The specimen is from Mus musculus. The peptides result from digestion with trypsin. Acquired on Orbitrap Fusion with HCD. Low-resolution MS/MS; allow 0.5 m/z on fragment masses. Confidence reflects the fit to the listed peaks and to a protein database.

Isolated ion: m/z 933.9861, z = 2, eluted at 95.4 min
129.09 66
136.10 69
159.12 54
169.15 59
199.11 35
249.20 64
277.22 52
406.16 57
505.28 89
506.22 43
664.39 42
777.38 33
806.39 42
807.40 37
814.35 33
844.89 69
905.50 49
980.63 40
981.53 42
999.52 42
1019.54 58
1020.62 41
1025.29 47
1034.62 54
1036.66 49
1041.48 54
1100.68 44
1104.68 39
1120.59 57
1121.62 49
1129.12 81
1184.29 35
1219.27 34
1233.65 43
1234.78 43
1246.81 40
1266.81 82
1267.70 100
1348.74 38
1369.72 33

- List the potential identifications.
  {"YLELDLTNGALFVNER": "very strong, 99%"}

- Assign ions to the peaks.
  664.39 (y5) | 777.38 (y6) | 905.50 (y8) | 1019.54 (y9) | 1120.59 (y10) | 1233.65 (y11) | 1348.74 (y12) | 277.22 (b2) | 406.16 (b3) | 249.20 (a2) | 1020.62 (y9 13C) | 1121.62 (y10 13C)

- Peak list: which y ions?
  y5, y6, y8, y9, y10, y11 and y12.

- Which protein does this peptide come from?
  Protocadherin alpha C2 (Pcdhac2, Q91Y09), residues 88 to 103.

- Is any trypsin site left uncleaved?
  Zero.

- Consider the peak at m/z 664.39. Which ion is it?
  m/z 664.39 is assigned as y5, that is, the last 5 residues (FVNER), charge 1+.